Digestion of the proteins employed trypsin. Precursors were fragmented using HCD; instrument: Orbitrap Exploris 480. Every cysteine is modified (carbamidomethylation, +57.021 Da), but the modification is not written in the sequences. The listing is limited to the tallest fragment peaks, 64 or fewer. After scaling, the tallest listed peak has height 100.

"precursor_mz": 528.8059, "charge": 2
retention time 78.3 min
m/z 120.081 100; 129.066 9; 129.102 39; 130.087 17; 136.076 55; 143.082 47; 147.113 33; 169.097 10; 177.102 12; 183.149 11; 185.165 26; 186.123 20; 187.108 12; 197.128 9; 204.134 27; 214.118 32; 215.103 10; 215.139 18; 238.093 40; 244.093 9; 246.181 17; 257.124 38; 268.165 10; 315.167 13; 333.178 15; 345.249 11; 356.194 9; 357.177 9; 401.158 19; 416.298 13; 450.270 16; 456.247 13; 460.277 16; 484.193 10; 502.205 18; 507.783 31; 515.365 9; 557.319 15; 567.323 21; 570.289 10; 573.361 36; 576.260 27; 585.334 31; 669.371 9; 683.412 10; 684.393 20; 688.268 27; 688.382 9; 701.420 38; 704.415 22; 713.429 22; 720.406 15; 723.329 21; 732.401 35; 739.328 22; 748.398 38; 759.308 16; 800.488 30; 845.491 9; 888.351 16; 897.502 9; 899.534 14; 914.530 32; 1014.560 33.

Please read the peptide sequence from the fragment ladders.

The precursor ion at m/z 528.8059 carries charge 2+, so its neutral mass is 1055.597 Da.

y ladder, starting at 19.018 for water plus a proton, read from the C-terminus:
y1 147.113: +128.095 = K
y2 246.181: +99.068 = V
y3 345.249: +99.068 = V
y4 460.277: +115.028 = D
y5 573.361: +113.084 = L/I
y6 701.420: +128.059 = Q
y7 800.488: +99.068 = V
y8 914.530: +114.042 = N
Final y -> MH+: 142.07 = tentatively A + A

Here is the b series, read from the N-terminus and starting from a proton (1.007):
b? 143.082: +142.075 = tentatively A + A
b? 257.124: +114.042 = N
b? 356.194: +99.070 = V

So far the sequence reads [142.075 Da]NVQLDVVK, with masses in place of the unread parts. Mass does not tell L from I, so L stands for either.

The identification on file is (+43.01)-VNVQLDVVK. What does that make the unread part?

142.075 Da is (+43.01)-V, whose residues add up to 142.074.
Whole peptide: calculated 1055.598 Da, measured 1055.597.

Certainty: 90%
Annotation:
147.113 y(1)
246.181 y(2)
345.249 y(3)
460.277 y(4)
573.361 y(5)
701.420 y(6)
800.488 y(7)
914.530 y(8)
143.082 b(1)
257.124 b(2)
356.194 b(3)
129.102 y(1)-H2O
130.087 y(1)-NH3
683.412 y(6)-H2O
684.393 y(6)-NH3
897.502 y(8)-NH3
357.177 internal-QLD
456.247 internal-VQLD